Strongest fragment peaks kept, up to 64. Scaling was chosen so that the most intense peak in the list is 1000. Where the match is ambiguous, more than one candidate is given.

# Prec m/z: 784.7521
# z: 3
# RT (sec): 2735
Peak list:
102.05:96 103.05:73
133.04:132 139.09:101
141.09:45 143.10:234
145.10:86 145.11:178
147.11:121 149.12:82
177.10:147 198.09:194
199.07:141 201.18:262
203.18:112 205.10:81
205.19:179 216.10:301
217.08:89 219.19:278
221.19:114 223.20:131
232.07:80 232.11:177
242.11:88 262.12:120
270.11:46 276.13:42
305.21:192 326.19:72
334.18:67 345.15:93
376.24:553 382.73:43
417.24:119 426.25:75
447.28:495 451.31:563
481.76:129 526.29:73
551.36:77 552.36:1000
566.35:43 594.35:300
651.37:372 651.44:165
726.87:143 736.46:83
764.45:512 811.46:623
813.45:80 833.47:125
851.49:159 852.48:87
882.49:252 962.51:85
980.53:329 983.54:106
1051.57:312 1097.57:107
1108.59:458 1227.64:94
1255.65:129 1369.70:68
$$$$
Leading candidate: (itraq8)-AAFGLSEAGFNTAC(cam)VTK(itraq8) [almost certain]
Mass error: -2.6 ppm
Matched intensity: 72%
Cleavages seen: 16 of 16
Observed mass: 2351.234 Da
Stretches of unproven order: none
Fragment annotation:
102.05 → Imm-E
133.04 → Imm-C(cam)
177.10 → int(FG-28)
198.09 → int(NT-18)
199.07 → int(SE-18)
205.10 → int(FG)
216.10 → int(NT)
217.08 → int(SE)
232.07 → int(AC(cam))
262.12 → int(FN)
276.13 → int(AFG)
305.21 → cleaved tag
376.24 → b1
447.28 → b2
451.31 → y1
552.36 → y2
566.35 → a3
594.35 → b3
651.37 → b4
651.44 → y3
736.46 → a5
764.45 → b5
811.46 → y4
833.47 → b6-18
851.49 → b6
882.49 → y5
962.51 → b7-18
980.53 → b7
983.54 → y6
1051.57 → b8
1097.57 → y7
1108.59 → b9
1227.64 → y8-17
1255.65 → b10
1369.70 → b11

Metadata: Digestion protease: trypsin. Instrument for these spectra: Q Exactive.